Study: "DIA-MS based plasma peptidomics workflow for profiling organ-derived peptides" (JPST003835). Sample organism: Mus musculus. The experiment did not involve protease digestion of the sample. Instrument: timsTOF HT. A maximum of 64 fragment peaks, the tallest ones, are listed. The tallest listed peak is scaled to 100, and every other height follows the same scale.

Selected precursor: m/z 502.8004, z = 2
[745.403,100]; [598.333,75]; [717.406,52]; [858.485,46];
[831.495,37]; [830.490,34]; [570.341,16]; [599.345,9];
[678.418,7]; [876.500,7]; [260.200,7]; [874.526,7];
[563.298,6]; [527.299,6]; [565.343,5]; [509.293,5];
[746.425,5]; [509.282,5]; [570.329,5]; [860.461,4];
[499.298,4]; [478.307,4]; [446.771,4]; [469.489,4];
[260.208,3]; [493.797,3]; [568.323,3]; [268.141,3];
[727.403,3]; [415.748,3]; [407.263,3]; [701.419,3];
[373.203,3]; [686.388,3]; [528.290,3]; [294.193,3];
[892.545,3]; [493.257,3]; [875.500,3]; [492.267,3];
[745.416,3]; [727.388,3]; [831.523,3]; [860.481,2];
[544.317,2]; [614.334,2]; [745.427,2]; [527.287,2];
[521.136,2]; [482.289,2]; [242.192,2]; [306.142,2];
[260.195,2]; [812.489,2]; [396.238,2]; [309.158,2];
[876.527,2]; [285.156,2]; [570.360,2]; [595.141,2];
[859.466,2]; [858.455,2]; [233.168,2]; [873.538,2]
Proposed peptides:
1) [Acetyl]-AGRISAFLK (confidence 99%)
Precursor mass error: +4.8 ppm | Backbone bonds with an ion: 6 of 8 | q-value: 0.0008 | Neutral mass: 1003.586 Da
What each peak is: {"y2": 260.20, "y3": 407.26, "y4": 478.31, "y5": 565.34, "y6": 678.42, "b5": 527.30, "b6": 598.33, "b7": 745.40, "b7++": 373.20, "b8": 858.49, "y8-H2O": 873.54, "y8-NH3": 874.53, "b5-H2O": 509.28, "b7-H2O": 727.39, "a5": 499.30, "a6": 570.34, "a7": 717.41, "a8": 830.49, "precursor-H2O++": 493.80}